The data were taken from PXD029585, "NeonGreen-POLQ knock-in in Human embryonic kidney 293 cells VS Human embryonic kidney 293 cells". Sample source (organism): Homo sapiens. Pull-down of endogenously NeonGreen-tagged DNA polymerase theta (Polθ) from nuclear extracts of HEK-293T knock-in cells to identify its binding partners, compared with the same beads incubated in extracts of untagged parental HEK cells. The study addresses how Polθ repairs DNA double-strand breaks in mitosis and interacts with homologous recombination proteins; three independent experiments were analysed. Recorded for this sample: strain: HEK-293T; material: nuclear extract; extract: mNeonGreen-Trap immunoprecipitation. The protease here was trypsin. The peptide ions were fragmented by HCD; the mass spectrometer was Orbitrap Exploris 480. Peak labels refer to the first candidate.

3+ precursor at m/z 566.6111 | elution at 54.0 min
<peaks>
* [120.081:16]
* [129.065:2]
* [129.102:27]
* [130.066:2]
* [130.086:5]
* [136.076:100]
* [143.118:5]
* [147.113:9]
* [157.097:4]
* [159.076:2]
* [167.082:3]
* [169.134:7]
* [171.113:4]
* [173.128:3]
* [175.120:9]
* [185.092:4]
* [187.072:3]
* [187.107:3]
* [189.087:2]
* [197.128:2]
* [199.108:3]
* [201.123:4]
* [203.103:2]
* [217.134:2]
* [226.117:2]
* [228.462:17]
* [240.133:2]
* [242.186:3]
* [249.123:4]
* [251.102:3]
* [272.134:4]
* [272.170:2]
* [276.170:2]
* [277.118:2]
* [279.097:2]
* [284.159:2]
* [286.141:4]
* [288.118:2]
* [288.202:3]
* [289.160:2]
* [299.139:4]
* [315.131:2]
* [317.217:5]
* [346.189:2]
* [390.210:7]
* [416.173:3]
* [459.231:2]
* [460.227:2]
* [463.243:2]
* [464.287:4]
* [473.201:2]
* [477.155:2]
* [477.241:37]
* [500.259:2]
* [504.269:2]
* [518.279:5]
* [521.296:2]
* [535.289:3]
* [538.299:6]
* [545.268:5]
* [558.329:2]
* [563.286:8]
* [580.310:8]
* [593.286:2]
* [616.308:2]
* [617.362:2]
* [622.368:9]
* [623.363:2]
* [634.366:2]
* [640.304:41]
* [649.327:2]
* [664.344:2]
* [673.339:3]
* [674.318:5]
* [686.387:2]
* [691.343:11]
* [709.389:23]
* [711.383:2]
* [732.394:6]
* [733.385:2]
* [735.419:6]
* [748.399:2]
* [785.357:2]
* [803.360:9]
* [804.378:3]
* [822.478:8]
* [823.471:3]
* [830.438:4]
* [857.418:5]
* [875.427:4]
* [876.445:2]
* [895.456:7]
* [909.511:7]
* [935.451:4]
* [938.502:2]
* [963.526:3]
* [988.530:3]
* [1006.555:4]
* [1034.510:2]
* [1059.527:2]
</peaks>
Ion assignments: y1 175.120, y2 289.160, y3 390.210, y4 477.241, y5 640.304, y6 803.360, b2 242.186, b5 617.362, b6 732.394, b7 895.456, y2-NH3 272.134, y4-H2O 459.231, y6-H2O 785.357, internal ST 189.087, internal EF-CO 249.123, internal YS 251.102, internal EF 277.118, internal DY 279.097, Imm-F 120.081, Imm-Y 136.076
Sequence: LKEFVDYYYSTNR (prob. 99%)
Molecular formula: C79H112N18O24
Calculated monoisotopic mass: 1696.8097 Da
Precursor error: +1.0 ppm
Explained intensity: 44%
Cleavages seen: 9 of 12
Protein match: Lysine-specific demethylase PHF2 (PHF2, O75151)
Location: 174-186
Protein's organism: Homo sapiens